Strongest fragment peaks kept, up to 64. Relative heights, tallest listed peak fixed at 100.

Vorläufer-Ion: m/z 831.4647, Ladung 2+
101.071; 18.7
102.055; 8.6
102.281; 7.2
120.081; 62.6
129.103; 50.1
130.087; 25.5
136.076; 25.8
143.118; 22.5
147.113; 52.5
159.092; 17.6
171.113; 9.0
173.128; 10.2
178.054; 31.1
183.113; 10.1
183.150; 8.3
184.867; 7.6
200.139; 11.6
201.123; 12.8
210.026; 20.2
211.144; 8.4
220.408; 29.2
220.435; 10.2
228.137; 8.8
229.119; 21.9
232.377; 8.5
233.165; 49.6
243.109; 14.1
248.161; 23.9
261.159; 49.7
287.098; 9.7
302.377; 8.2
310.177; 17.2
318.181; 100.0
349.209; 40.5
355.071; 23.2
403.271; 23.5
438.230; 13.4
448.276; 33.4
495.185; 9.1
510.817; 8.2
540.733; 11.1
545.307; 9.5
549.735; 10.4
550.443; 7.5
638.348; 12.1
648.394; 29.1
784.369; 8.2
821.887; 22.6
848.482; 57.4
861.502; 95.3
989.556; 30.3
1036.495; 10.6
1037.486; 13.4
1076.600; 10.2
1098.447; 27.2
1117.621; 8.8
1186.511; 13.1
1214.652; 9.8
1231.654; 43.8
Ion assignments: y1 147.113, y2 248.161, y3 349.209, y4 448.276, y6 648.394, y9 861.502, y10 989.556, y11 1117.621, y12 1231.654, b2 261.159, b3 318.181, b5 545.307, b12 1214.652, y1-H2O 129.103, y1-NH3 130.087, a2 233.165, LG-CO internal 143.118, LG internal 171.113, SI-CO internal 173.128, SI-H2O internal 183.113, SI internal 201.123, NQ internal 243.109, imm Q 101.071, imm F 120.081
Top hit: FLGINQQGGVSIVTTK - almost certain
Modifications: none
Chemical formula: C74H124N20O23
Precursor mass error: +0.0 ppm
Matched intensity: 60%
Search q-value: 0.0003
Neutral mass: 1660.915 Da
Order taken from the database: F1-L2, G8-V10, S11-I12

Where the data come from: For digestion, trypsin was used. For these measurements the instrument was Orbitrap Fusion. Fragments with a clear isotope pattern were recalculated as singly charged ions.